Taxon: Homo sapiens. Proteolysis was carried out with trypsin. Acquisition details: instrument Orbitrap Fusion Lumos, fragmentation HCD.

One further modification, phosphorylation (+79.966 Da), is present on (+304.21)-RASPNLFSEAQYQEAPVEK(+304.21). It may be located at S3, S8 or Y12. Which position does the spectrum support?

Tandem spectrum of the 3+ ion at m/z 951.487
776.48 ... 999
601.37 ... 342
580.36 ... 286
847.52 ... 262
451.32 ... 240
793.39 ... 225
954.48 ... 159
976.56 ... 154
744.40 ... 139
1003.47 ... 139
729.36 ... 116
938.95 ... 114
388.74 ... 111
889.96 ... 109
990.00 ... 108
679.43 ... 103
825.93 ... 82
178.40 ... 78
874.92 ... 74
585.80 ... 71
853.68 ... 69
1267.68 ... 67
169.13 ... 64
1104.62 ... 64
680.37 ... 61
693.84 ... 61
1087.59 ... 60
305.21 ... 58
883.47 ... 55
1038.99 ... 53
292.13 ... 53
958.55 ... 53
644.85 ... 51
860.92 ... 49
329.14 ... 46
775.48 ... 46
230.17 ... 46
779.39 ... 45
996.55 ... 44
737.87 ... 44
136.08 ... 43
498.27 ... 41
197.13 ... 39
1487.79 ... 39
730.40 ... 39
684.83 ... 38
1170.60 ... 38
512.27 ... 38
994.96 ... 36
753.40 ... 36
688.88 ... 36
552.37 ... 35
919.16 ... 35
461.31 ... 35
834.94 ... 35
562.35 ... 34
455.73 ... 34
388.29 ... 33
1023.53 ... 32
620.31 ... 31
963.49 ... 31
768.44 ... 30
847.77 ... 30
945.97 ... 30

The position is S3, as in (+304.21)-RAS(+79.97)PNLFSEAQYQEAPVEK(+304.21). b6 2+ at 512.27, b7 2+ at 585.80 and b7 at 1170.60 can be explained by S3 but not by S8. S3 fits b7 2+ at 585.80, b11 2+ at 793.39 and y8 at 1267.68; the alternative, Y12, fails to.

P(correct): 0.99
Peaks accounted for:
136.08: immonium Y
169.13: int PV-CO
197.13: int PV
292.13: int QY
305.21: intact tag
329.14: int EAQ
388.74: y4 2+
451.32: y1
455.73: b5 2+
461.31: b1
512.27: b6 2+
562.35: y2-H2O
580.36: y2
585.80: b7 2+
601.37: b3-H3PO4
620.31: b8-H2O 2+
644.85: b9-H3PO4 2+
679.43: y3
680.37: b10-H3PO4 2+
684.83: b9-H2O 2+
693.84: b9 2+
729.36: b10 2+
744.40: b11-H3PO4 2+
776.48: y4
793.39: b11 2+
825.93: b12-H3PO4 2+
847.52: y5
874.92: b12 2+
889.96: b13-H3PO4 2+
938.95: b13 2+
954.48: b14-H3PO4 2+
958.55: y6-H2O
963.49: y14-NH3 2+
976.56: y6
990.00: b15-H3PO4 2+
994.96: b14-NH3 2+
1003.47: b14 2+
1023.53: b6
1038.99: b15 2+
1087.59: y7-NH3
1104.62: y7
1170.60: b7
1267.68: y8
1487.79: b11-H3PO4